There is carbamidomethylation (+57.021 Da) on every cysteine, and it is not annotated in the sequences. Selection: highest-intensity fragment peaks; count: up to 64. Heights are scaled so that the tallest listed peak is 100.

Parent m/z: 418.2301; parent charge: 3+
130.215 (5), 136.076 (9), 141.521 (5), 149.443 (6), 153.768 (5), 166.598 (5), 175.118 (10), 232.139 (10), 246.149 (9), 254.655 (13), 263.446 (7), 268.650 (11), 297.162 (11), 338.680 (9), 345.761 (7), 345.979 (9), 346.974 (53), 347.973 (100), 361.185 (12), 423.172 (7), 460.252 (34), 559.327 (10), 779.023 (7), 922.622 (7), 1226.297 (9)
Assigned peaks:
- y4, 460.252
- y3, 361.185
- b5++, 297.162
- b4++, 268.650
- y5, 559.327
- y2, 232.139
- y1, 175.118
- b6-H2O++, 338.680
Best match: ERLHGTVVEGR
Probability: 99%
Calculated mass: 1251.6684 Da
Intensity explained: 29%
Measured neutral mass: 1251.668 Da
Stretches of unproven order: E1-H4

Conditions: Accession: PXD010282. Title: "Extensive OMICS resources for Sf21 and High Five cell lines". Species in the dataset: Spodoptera frugiperda and Trichoplusia ni. The sample: strain: High Five; material: cells; extract: tryptic peptides, high pH reversed-phase prefractionated; method: MaxQuant Andromeda peak list, HCD FTMS. Enzymatic digestion was performed using trypsin. The peak lists were processed by MaxQuant, which moves fragments of known charge to their 1+ m/z.